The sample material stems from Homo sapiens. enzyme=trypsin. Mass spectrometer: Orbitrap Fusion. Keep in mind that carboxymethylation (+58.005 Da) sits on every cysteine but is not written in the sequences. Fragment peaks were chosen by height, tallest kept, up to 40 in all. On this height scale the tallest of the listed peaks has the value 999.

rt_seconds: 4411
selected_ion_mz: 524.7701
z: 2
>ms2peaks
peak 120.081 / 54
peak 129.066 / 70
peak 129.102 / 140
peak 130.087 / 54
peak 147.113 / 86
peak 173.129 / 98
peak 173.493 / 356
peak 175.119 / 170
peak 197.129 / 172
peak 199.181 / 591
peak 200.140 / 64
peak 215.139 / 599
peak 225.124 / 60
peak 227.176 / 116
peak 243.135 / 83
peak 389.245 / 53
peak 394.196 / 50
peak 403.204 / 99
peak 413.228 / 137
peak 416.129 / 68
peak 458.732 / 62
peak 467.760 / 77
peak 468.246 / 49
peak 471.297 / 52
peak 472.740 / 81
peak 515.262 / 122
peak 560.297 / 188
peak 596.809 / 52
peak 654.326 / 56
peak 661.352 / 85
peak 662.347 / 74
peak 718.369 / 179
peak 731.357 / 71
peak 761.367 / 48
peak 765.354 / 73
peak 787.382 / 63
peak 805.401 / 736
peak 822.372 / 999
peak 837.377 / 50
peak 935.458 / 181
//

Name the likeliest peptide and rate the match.
LLGCQSIEK (secure)

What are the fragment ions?
147.113: y1
389.245: y3
765.354: y6
822.372: y7
935.458: y8
227.176: b2
129.102: y1-H2O
130.087: y1-NH3
199.181: a2

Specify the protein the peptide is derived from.
Protein ELYS (AHCTF1, Q8WYP5), residues 351 to 359.

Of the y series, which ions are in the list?
y1, y3, y6, y7 and y8.